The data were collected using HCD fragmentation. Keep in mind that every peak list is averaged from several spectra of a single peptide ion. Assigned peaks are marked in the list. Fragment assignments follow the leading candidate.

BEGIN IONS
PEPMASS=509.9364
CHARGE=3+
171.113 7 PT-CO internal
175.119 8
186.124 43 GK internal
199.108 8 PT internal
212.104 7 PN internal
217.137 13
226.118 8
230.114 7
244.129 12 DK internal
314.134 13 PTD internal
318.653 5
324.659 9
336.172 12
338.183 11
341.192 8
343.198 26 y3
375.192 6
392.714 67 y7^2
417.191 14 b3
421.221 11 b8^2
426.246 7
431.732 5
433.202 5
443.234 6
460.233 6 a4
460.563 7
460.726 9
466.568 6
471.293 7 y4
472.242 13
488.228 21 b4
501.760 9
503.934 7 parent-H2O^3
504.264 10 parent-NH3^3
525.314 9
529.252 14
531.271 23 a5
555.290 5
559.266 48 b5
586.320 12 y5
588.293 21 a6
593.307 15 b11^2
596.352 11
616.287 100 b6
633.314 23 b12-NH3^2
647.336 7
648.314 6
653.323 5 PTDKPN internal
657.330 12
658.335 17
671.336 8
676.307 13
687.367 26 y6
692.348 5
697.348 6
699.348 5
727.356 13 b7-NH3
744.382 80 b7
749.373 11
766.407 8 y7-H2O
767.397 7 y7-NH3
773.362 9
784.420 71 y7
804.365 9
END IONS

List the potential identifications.
RMEAAGKPTDKPNL
Certainty: 0.99
Next best: none found